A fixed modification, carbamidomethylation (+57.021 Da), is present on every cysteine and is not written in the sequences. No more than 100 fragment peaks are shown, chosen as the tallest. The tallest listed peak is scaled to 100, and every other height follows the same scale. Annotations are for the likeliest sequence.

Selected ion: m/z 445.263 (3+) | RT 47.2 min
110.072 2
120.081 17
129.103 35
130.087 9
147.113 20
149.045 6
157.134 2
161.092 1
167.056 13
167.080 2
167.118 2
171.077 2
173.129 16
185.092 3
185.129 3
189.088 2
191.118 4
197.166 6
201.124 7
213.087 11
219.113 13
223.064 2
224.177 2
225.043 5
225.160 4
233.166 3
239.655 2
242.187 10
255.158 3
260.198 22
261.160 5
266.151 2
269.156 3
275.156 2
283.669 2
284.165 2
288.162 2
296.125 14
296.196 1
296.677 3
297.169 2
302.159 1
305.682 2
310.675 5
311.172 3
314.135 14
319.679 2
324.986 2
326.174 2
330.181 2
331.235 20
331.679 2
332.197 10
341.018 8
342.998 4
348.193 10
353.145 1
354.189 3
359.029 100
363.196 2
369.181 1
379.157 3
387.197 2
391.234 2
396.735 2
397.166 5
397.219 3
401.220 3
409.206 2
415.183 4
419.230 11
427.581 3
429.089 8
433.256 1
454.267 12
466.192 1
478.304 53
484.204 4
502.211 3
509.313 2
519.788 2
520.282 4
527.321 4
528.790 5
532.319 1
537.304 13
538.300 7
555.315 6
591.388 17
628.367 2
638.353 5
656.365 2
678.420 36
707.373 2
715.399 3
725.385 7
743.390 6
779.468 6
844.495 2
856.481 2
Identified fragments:
147.113	y1
260.198	y2
331.235	y3
478.304	y4
239.655	y4^2+
591.388	y5
296.196	y5^2+
678.420	y6
779.468	y7
242.187	b2
454.267	b4
555.315	b5
656.365	b6
743.390	b7
856.481	b8
129.103	y1-H2O
130.087	y1-NH3
224.177	b2-H2O
225.160	b2-NH3
537.304	b5-H2O
269.156	b5-H2O^2+
638.353	b6-H2O
319.679	b6-H2O^2+
725.385	b7-H2O
363.196	b7-H2O^2+
528.790	b10-H2O^2+
527.321	a5
628.367	a6
715.399	a7
296.125	int. PDT-H2O
314.135	int. PDT
326.174	int. LPD
330.181	int. SIF-H2O
332.197	int. IFA
348.193	int. SIF
415.183	int. PDTT
419.230	int. SIFA
120.081	imm. F
Shortlist:
- KLPDTTSIFALK, firm, 99%
Modifications: none
Formula: C62H104N14O18
Protein's organism: Homo sapiens
Stretches of unproven order: K1-L2, P3-D4

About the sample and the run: Species: Homo sapiens. For these spectra the fragmentation method was HCD.